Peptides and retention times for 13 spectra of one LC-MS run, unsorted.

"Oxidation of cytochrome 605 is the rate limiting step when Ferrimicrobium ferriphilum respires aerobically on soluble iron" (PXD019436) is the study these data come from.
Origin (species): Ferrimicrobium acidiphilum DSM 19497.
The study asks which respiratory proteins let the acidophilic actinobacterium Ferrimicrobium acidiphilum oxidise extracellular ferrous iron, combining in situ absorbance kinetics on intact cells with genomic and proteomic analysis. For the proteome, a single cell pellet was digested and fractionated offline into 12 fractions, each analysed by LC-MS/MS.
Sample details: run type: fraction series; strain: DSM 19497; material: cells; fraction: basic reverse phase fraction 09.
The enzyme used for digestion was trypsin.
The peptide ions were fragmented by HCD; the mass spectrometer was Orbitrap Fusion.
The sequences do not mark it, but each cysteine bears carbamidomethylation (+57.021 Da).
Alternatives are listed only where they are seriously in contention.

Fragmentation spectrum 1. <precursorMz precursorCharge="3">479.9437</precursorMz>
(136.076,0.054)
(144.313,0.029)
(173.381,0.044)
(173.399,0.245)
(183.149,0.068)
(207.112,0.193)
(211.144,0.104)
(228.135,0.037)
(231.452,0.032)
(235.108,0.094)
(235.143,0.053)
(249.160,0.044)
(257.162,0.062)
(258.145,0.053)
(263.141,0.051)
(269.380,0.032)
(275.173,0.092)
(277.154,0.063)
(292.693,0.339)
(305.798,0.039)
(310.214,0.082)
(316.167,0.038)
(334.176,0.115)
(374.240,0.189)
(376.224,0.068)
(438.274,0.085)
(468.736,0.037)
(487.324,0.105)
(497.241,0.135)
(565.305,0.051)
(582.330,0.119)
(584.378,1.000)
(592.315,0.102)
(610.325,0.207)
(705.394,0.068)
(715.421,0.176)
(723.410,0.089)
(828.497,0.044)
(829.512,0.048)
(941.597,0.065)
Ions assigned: y5 = 584.378, y5^2+ = 292.693, b5 = 610.325, a2 = 207.112, y3 = 374.240, y6 = 715.421, b4 = 497.241, a5 = 582.330, b3 = 334.176, y4 = 487.324, int. PI = 211.144, b5-H2O = 592.315, b2 = 235.108, y2 = 275.173, b6 = 723.410, int. PIVQ = 438.274, int. PIV = 310.214, int. PI-CO = 183.149, int. VYL = 376.224, b6-H2O = 705.394, y8 = 941.597, int. YL = 277.154, y2-H2O = 257.162, imm(Y) = 136.076, y2-NH3 = 258.145, int. VY-CO = 235.143, int. VY = 263.141, int. YL-CO = 249.160, y7 = 828.497, b3-H2O = 316.167, int. VQ = 228.135
Candidate peptides:
1. SFVYLLMPIVQK: 99%
tR = 43.8 min

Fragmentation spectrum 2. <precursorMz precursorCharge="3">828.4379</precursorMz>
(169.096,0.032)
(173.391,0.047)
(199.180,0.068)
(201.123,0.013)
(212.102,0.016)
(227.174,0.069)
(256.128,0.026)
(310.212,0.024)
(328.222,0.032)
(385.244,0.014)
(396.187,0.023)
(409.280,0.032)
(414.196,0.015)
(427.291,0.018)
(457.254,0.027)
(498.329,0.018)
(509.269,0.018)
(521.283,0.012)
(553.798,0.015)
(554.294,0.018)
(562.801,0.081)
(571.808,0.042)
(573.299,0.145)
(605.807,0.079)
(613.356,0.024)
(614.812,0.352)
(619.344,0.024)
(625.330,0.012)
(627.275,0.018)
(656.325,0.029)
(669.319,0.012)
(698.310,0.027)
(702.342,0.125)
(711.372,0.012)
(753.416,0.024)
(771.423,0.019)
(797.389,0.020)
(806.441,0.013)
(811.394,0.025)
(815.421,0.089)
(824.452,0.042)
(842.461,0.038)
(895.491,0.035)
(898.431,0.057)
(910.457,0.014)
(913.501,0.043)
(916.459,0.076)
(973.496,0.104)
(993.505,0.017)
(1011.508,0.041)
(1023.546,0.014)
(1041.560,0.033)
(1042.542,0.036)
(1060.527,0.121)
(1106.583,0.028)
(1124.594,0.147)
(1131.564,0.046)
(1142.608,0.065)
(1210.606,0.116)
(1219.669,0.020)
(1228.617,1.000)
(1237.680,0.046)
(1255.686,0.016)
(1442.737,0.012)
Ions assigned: y12 = 1228.617, y12^2+ = 614.812, b12-H2O = 1124.594, y5 = 573.299, y6 = 702.342, y10 = 1060.527, y12-H2O = 1210.606, y9 = 973.496, y7 = 815.421, y12-H2O^2+ = 605.807, b2 = 227.174, a2 = 199.180, b12 = 1142.608, b13-H2O = 1237.680, y11 = 1131.564, b10 = 913.501, b9-H2O = 824.452, b9 = 842.461, b10-H2O = 895.491, b11 = 1041.560, b3 = 328.222, b4-H2O = 409.280, int. PA = 169.096, int. PAS = 256.128, b6 = 613.356, b3-H2O = 310.212, b8-H2O = 753.416, b8 = 771.423, b5 = 498.329, b4 = 427.291, y20^2+ = 993.505, b13 = 1255.686, int. PASGT = 414.196, b11-H2O = 1023.546, int. ITVA = 385.244, int. TV = 201.123, y14 = 1442.737
Candidate peptides:
1. IITVADGTAAQTIPASGTIEPATER: 99%
tR = 31.8 min

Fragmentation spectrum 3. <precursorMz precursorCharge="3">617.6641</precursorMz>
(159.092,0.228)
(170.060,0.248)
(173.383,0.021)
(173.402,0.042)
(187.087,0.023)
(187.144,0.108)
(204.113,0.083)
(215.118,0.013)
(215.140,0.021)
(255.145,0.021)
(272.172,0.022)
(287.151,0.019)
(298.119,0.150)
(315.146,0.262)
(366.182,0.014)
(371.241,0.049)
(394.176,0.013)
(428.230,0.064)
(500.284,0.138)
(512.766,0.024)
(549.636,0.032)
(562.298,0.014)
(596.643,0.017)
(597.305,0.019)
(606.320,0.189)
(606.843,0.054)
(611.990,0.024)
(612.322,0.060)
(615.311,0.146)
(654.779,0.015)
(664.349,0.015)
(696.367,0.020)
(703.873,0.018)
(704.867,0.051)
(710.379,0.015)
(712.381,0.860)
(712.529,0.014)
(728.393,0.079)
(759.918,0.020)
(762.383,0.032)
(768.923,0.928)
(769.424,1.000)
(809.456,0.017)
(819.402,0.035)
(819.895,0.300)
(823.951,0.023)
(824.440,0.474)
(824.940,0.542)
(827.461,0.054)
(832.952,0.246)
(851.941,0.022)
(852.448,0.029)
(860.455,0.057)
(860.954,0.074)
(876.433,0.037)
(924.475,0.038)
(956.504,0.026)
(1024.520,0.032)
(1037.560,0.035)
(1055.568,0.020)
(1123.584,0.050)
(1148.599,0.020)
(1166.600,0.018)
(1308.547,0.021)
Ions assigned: y13^2+ isotope = 769.424, y13^2+ = 768.923, y12^2+ = 712.381, y14-NH3^2+ isotope = 824.940, y14-NH3^2+ = 824.440, b2 = 315.146, y14^2+ = 832.952, imm(W) = 159.092, b2-NH3 = 298.119, y5 = 615.311, y4 = 500.284, y6 = 728.393, b3 = 428.230, y7 = 827.461, b9 = 1123.584, y3 = 371.241, y9-H2O = 1037.560, b8 = 1024.520, y8 = 956.504, precursor-NH3^3+ = 611.990, b8^2+ = 512.766, y14-H2O^2+ = 823.951, y2 = 272.172, y2-NH3 = 255.145, y13-H2O^2+ = 759.918, y9 = 1055.568, int. PDRVEV = 696.367, a2 = 287.151, y5-H2O = 597.305, y12-NH3^2+ = 703.873, y7-H2O = 809.456, y6-H2O = 710.379, b9^2+ = 562.298
Candidate peptides:
1. WQLPDRVEVIDEVPR: 99%
tR = 35.3 min

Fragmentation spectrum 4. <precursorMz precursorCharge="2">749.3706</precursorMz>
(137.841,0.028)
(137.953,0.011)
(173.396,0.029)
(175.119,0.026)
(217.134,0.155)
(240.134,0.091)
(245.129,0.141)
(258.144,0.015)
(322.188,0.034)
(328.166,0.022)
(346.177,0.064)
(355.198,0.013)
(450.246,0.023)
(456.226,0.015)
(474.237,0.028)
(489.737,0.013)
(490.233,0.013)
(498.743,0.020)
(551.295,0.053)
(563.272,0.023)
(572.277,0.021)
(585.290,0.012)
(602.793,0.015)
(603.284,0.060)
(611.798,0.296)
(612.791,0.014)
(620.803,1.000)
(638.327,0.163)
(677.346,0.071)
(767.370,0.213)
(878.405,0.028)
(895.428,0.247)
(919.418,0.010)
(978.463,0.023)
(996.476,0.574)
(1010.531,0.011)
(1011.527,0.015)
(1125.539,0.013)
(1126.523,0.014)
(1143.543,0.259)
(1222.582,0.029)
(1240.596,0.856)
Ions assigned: y10^2+ = 620.803, y10 = 1240.596, y8 = 996.476, y10-H2O^2+ = 611.798, y9 = 1143.543, y7 = 895.428, y6 = 767.370, y5 = 638.327, int. PF-CO = 217.134, int. PF = 245.129, b3-H2O = 240.134, y11^2+ = 677.346, int. PFT = 346.177, y4 = 551.295, y2 = 322.188, y10-H2O = 1222.582, int. PFTQ = 474.237, y7-NH3 = 878.405, y1 = 175.119, y8-H2O = 978.463, y3 = 450.246, y9-H2O^2+ = 563.272, int. PFT-H2O = 328.166, y9^2+ = 572.277, y8^2+ = 498.743, b3 = 258.144, y9-NH3 = 1126.523, y8-H2O^2+ = 489.737, y9-H2O = 1125.539, b4 = 355.198, y8-NH3^2+ = 490.233
Candidate peptides:
1. GSIPFTQESTQFR: 99%
tR = 30.5 min

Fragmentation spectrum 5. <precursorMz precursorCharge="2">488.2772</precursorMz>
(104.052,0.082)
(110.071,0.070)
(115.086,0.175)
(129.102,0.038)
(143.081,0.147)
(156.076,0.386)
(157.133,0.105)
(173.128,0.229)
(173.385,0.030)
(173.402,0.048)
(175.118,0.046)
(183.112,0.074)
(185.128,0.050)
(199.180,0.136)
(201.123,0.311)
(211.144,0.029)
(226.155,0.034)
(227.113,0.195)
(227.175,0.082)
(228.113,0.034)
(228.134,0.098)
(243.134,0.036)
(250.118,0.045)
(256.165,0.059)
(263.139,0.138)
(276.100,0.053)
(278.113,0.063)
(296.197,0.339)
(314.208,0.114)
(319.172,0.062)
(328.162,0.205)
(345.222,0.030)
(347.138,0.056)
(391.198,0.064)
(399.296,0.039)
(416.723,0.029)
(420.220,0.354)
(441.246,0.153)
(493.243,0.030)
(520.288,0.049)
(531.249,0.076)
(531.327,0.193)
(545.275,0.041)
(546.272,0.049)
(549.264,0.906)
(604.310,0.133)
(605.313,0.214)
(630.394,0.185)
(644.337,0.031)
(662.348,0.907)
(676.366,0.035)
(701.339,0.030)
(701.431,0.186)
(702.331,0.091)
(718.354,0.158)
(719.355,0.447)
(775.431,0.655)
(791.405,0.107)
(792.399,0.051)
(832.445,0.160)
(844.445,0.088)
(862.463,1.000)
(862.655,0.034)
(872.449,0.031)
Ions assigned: y8 = 862.463, y6 = 662.348, y5 = 549.264, y7 = 775.431, y4 = 420.220, b3-H2O = 296.197, b2 = 201.123, a2 = 173.128, int. LL-CO = 199.180, b3 = 314.208, y8-H2O = 844.445, int. LL = 227.175, y5-H2O = 531.249, b2-H2O = 183.112, y3 = 319.172, y1 = 175.118, int. LE = 243.134, y6-H2O = 644.337
Candidate peptides:
1. ISLLETSGR: 99%
tR = 26.7 min

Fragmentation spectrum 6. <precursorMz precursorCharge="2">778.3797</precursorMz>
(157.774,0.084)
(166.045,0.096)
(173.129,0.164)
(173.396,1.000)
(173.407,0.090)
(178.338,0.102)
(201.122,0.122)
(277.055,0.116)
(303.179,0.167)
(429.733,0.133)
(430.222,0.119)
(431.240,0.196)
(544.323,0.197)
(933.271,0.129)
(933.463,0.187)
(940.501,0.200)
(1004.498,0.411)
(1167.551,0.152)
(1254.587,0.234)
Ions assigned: y8 = 1004.498, y10 = 1254.587, y8-CH4SO = 940.501, y4 = 544.323, y3 = 431.240, y7 = 933.463, y2 = 303.179, a2 = 173.129, y9 = 1167.551, b2 = 201.122
Candidate peptides:
1. SLTSYAM[+15.9949]NQLQQR: 99%
tR = 27.5 min

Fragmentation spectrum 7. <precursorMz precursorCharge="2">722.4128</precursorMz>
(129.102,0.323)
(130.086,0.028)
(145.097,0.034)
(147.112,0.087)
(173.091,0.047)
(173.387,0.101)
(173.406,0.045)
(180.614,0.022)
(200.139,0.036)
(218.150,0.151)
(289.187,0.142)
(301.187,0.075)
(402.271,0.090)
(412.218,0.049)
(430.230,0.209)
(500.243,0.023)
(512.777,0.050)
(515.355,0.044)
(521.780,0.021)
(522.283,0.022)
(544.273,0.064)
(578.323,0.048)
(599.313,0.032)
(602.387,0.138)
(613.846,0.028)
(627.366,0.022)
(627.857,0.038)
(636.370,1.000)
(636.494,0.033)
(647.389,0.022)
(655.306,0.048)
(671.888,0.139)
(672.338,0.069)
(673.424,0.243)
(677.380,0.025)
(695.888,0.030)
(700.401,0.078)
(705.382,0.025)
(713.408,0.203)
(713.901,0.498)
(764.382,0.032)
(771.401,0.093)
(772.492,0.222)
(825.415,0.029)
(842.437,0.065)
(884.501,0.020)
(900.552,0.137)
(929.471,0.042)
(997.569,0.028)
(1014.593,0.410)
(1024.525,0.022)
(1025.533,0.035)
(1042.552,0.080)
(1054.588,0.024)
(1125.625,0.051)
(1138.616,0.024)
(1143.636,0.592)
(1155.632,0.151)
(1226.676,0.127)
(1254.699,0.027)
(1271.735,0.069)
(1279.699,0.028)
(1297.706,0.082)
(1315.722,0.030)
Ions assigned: y12^2+ = 636.370, y11 = 1143.636, precursor-NH3^2+ = 713.901, y10 = 1014.593, y1-H2O = 129.102, y7 = 673.424, y8 = 772.492, b4 = 430.230, precursor-H2O^2+ = 713.408, y2 = 218.150, b11 = 1155.632, y3 = 289.187, y13^2+ = 671.888, y6 = 602.387, y9 = 900.552, b12 = 1226.676, b7 = 771.401, y4 = 402.271, y1 = 147.112, b13 = 1297.706, b10 = 1042.552, b3 = 301.187, y12 = 1271.735, b6 = 672.338, b8 = 842.437, b5 = 544.273, y11-H2O = 1125.625, b10-H2O^2+ = 512.777, b4-H2O = 412.218, b6-NH3 = 655.306, b11^2+ = 578.323, b2 = 173.091, y5 = 515.355, b9 = 929.471, y12-NH3^2+ = 627.857, y2-H2O = 200.139, b10-NH3 = 1025.533, a2 = 145.097, b8-NH3 = 825.415, b12^2+ = 613.846, y1-NH3 = 130.086, b13-H2O = 1279.699, y10-NH3 = 997.569, y12-NH3 = 1254.699, b11-NH3 = 1138.616, int. KENQ = 500.243, y12-H2O^2+ = 627.366, b10^2+ isotope = 522.283, b10^2+ = 521.780
Candidate peptides:
1. TAKENQVASLLAAK: 99%
tR = 25.7 min

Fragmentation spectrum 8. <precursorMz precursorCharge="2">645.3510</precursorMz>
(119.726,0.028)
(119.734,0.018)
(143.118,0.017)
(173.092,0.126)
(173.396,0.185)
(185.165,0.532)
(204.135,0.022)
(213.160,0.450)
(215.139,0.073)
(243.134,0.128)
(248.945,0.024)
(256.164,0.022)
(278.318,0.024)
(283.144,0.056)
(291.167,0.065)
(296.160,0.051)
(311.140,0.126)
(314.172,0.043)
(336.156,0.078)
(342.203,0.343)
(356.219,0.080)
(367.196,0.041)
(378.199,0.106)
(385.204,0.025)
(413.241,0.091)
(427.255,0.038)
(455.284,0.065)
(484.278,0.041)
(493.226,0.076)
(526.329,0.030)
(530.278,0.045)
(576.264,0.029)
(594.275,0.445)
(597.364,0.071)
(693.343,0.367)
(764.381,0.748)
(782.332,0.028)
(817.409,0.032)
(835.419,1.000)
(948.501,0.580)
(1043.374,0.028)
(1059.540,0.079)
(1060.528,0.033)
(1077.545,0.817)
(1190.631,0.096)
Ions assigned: y9 = 835.419, y11 = 1077.545, y8 = 764.381, y10 = 948.501, a2 = 185.165, b2 = 213.160, y6 = 594.275, y7 = 693.343, b3 = 342.203, int. LE = 243.134, y4 = 378.199, y12 = 1190.631, int. LEL = 356.219, y11-H2O = 1059.540, y5 = 493.226, int. LE-CO = 215.139, b6 = 597.364, y3 = 291.167, b4 = 455.284, int. ELA-H2O = 296.160, int. ELA = 314.172, int. LELA = 427.255, y11-NH3 = 1060.528, y9-H2O = 817.409, b5 = 526.329, y6-H2O = 576.264, y2 = 204.135
Candidate peptides:
1. VLELAAVTDSSGK: 99%
tR = 29.4 min

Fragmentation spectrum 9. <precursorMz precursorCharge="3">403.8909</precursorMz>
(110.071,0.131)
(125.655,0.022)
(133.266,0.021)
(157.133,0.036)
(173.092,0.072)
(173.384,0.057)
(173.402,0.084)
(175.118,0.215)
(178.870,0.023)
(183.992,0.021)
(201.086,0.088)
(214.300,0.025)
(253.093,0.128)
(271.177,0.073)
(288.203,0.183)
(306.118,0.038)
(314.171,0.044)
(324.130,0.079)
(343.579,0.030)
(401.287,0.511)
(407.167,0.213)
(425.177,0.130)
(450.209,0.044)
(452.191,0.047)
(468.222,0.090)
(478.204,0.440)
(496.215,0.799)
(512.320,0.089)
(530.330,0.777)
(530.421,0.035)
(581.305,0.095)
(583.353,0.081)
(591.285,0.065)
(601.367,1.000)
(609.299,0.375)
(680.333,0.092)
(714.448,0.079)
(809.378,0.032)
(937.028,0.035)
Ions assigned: y5 = 601.367, b5 = 496.215, y4 = 530.330, y3 = 401.287, b5-H2O = 478.204, b6 = 609.299, y1 = 175.118, b4-H2O = 407.167, y2 = 288.203, imm(H) = 110.071, b4 = 425.177, b2 = 253.093, a6 = 581.305, b7 = 680.333, a5 = 468.222, y4-H2O = 512.320, int. AE = 201.086, y5-H2O = 583.353, b3 = 324.130, y6 = 714.448, y2-NH3 = 271.177, int. AT = 173.092, b6-H2O = 591.285, int. LAE = 314.171, b3-H2O = 306.118, b8 = 809.378
Candidate peptides:
1. HDATALAELIR: 99%
tR = 30.4 min

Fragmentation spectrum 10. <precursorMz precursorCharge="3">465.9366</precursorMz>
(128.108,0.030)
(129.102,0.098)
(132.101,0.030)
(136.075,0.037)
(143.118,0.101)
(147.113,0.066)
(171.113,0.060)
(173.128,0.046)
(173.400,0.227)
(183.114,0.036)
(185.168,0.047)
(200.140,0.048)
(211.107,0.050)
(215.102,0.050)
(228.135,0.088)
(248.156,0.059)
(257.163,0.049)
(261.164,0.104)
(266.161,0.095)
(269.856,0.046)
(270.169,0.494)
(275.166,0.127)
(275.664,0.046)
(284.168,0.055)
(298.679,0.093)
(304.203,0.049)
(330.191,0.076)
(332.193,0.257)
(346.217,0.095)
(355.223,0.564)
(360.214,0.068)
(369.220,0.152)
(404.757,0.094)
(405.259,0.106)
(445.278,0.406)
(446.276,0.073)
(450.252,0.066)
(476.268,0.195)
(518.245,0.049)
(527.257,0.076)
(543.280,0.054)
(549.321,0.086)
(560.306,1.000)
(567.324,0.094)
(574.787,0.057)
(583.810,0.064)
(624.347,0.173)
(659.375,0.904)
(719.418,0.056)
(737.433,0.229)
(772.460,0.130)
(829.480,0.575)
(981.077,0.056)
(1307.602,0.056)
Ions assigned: y5 = 560.306, y6 = 659.375, y8 = 829.480, y4 = 445.278, y3 = 332.193, b7 = 737.433, b9^2+ = 476.268, b6 = 624.347, b7^2+ = 369.220, y7 = 772.460, int. GL-CO = 143.118, y1-H2O = 129.102, b2 = 266.161, b5 = 567.324, b5-H2O = 549.321, y6^2+ = 330.191, b7-H2O^2+ = 360.214, b4-H2O = 450.252, y1 = 147.113, int. GL = 171.113, b7-H2O = 719.418, b5^2+ = 284.168, y5-NH3 = 543.280, int. VD = 215.102, y2-H2O = 257.163
Candidate peptides:
1. HKTTVGLVDLGQK: 99%
tR = 22.4 min

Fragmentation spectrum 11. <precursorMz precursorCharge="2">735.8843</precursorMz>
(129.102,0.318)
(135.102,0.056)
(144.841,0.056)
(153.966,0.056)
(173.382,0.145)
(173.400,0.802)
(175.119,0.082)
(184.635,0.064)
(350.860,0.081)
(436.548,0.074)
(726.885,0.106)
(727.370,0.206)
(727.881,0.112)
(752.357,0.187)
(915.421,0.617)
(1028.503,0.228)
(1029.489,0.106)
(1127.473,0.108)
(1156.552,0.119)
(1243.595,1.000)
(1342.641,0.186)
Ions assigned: y10 = 1243.595, y7 = 915.421, y8 = 1028.503, precursor-NH3^2+ = 727.370, y6 = 752.357, y1 = 175.119
Candidate peptides:
1. KVSQIYEATFER: 99%
tR = 25.8 min

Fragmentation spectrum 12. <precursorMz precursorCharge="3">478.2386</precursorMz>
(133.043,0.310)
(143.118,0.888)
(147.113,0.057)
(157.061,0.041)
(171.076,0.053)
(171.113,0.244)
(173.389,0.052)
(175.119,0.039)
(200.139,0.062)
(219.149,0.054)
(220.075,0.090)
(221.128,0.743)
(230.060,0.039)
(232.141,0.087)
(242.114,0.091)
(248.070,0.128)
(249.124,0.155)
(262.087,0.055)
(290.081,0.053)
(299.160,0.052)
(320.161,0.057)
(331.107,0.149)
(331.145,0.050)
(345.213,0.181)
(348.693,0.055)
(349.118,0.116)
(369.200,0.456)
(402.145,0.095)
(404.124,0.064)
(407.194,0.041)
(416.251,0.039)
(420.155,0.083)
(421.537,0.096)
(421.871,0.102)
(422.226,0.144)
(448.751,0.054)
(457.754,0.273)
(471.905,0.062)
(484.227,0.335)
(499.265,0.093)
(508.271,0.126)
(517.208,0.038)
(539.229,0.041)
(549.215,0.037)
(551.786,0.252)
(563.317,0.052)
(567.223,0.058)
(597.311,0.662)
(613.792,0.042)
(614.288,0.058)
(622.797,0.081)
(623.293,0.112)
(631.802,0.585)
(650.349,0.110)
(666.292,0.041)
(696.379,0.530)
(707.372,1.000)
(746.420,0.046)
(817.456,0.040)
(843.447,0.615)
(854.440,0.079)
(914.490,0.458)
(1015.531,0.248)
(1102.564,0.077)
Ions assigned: a2 = 143.118, y5 = 597.311, y7 = 843.447, y11^2+ = 631.802, y6 = 696.379, y8 = 914.490, y3 = 369.200, y4 = 484.227, imm(C(cam)) = 133.043, y10^2+ = 551.786, y9 = 1015.531, b2 = 171.113, int. CST-H2O = 331.107, y7^2+ = 422.226, int. CS = 248.070, y9^2+ = 508.271, int. CST = 349.118, y11-NH3^2+ = 623.293, y11^3+ isotope = 421.871, y11^3+ = 421.537, y9-H2O^2+ = 499.265, int. CS-CO = 220.075, y2 = 232.141, int. CSTA = 420.155, y11-H2O^2+ = 622.797, y10 = 1102.564, int. TAF = 320.161, y6^2+ = 348.693, y5^2+ = 299.160, b3 = 331.145, int. STAF = 407.194, y1 = 175.119, int. CS-H2O = 230.060
Candidate peptides:
1. AVCSTAFVLDHGR: 99%
tR = 25.5 min

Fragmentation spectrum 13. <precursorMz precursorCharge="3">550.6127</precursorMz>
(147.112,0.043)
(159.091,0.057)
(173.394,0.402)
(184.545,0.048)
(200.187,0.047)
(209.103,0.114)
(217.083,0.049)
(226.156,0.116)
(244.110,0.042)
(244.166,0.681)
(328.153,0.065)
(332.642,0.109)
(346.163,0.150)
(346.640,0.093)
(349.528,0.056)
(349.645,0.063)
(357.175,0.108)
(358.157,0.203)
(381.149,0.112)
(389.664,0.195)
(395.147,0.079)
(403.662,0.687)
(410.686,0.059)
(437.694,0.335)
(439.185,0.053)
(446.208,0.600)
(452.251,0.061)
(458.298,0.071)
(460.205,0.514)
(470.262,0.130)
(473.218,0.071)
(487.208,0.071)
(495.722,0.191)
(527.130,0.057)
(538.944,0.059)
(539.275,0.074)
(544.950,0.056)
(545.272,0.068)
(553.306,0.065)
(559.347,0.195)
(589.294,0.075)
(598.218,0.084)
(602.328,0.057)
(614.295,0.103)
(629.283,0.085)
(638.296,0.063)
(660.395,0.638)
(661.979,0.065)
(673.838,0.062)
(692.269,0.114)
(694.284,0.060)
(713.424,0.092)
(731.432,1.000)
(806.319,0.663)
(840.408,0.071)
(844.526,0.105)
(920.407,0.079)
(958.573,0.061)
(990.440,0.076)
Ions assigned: y7 = 731.432, b6^2+ = 403.662, y2 = 244.166, b6 = 806.319, y6 = 660.395, b7^2+ = 460.205, y5 = 559.347, b8^2+ = 495.722, b3 = 346.163, y2-H2O = 226.156, b5 = 692.269, b2 = 209.103, b5^2+ = 346.640, y7-H2O = 713.424, int. HWCN = 598.218, b6-NH3^2+ = 395.147, b8 = 990.440, y4 = 458.298, b8-NH3^2+ = 487.208, b3-H2O = 328.153, b11-H2O^2+ = 638.296, imm(W) = 159.091, y1 = 147.112
Candidate peptides:
1. AHHWCNIATTTIPK: 99%
tR = 23.8 min